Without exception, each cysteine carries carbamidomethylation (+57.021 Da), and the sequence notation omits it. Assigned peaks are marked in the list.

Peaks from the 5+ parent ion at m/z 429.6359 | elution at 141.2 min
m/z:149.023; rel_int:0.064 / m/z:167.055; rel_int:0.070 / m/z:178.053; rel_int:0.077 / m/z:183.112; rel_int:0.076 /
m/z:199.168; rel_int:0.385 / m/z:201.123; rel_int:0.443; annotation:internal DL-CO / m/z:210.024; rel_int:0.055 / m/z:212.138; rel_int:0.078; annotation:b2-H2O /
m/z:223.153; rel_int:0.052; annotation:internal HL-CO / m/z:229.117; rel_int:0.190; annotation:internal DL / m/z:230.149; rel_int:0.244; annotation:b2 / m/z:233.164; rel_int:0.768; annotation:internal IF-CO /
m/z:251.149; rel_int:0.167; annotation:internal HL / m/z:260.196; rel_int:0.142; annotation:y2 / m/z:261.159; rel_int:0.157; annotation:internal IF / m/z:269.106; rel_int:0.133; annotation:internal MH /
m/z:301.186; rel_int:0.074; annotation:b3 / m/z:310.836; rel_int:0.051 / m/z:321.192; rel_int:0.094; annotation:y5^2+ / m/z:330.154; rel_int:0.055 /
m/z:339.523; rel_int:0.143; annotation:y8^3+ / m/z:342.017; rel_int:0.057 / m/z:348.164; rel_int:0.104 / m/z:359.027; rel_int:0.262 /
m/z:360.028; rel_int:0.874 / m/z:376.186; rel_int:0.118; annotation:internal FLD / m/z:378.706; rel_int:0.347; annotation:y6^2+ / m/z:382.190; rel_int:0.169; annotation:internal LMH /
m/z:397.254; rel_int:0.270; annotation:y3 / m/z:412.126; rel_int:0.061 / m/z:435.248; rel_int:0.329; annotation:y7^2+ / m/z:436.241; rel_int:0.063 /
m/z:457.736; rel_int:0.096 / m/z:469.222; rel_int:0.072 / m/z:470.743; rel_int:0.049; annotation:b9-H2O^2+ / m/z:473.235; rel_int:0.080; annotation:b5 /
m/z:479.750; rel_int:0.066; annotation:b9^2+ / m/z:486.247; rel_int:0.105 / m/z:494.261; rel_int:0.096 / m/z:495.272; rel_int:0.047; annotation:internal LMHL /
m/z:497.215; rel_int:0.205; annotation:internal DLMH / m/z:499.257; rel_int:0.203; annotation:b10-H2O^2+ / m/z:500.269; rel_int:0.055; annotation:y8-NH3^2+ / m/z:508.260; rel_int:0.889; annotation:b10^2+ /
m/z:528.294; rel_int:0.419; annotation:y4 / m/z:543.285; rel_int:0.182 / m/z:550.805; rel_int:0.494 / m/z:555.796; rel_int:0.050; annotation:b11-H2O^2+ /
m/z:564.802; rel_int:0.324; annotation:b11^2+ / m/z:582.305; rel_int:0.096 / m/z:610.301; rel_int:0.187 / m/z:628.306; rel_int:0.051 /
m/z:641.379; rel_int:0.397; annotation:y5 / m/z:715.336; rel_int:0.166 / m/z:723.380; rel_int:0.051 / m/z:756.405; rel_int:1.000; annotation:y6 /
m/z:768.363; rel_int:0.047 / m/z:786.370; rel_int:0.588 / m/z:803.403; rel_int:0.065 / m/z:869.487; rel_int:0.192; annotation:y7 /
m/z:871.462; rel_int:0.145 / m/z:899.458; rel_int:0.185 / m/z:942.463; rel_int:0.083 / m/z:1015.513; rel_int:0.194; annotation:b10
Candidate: TKAGDLRDTGIFLDLMHLK (99%)
Chemical formula: C95H158N26O28S; Theoretical neutral mass: 2143.1460 Da; Matched intensity: 62%; Bonds covered: 12 of 18; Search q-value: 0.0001; Protein's organism: Homo sapiens; Order not shown by the fragments: T1-K2, G4-D5, L6-T9, L18-K19

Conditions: Species listed for the study: Homo sapiens and Mus musculus. The digesting enzyme was trypsin. The instrument was Q Exactive.